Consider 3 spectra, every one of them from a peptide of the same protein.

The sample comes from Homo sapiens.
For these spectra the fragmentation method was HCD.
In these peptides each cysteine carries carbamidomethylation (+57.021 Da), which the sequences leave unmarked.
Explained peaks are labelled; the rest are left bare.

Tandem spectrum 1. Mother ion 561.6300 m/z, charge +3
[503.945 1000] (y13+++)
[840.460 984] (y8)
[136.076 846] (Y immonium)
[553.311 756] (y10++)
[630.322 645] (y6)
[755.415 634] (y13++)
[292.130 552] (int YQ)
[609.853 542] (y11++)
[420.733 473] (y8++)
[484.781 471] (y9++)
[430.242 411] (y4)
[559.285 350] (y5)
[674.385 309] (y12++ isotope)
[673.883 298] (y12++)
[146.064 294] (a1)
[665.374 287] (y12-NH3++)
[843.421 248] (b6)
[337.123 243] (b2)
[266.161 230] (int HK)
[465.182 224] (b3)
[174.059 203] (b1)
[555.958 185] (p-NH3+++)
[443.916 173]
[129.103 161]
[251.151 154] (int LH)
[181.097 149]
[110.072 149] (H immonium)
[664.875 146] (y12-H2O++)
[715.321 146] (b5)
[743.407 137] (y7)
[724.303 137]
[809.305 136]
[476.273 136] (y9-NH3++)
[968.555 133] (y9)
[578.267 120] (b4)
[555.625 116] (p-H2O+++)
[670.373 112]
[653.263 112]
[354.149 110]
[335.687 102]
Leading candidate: [+42.0106]-MYQLHKPLAEGTPR
Match confidence: firm

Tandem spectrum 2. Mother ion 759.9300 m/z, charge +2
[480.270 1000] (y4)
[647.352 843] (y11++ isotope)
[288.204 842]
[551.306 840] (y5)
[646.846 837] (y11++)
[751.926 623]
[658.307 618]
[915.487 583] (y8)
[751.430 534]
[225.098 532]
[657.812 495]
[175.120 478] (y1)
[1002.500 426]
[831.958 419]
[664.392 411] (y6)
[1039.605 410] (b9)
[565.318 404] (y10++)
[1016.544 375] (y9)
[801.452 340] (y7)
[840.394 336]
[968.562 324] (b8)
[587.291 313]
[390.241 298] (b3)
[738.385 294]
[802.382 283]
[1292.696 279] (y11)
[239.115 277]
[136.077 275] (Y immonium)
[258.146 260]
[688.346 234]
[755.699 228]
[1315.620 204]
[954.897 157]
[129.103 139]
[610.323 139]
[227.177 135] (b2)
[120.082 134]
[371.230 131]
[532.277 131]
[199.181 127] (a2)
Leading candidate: LIYLTNHIAPHAR
Match confidence: firm

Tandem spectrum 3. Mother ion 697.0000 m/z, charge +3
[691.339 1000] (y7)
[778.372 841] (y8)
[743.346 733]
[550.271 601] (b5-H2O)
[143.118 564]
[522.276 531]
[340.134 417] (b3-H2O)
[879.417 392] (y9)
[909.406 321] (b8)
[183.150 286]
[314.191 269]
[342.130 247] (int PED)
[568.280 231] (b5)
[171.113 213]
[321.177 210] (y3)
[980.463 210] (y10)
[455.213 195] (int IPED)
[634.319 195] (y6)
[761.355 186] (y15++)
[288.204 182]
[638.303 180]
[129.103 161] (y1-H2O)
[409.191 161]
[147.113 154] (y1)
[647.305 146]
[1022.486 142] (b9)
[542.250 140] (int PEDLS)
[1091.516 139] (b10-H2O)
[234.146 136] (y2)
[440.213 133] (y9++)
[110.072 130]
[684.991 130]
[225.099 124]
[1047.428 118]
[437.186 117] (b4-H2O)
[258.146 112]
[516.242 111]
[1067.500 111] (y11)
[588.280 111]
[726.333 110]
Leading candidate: EPMPIPEDLSTTSGGQQSSK
Match confidence: firm

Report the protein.
DNA-binding protein Ikaros (IKZF1, Q13422).

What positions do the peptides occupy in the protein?
EPMPIPEDLSTTSGGQQSSK (29-48), MYQLHKPLAEGTPR (347-360), LIYLTNHIAPHAR (411-423).

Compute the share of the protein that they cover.
47 of 519 residues; coverage 9%.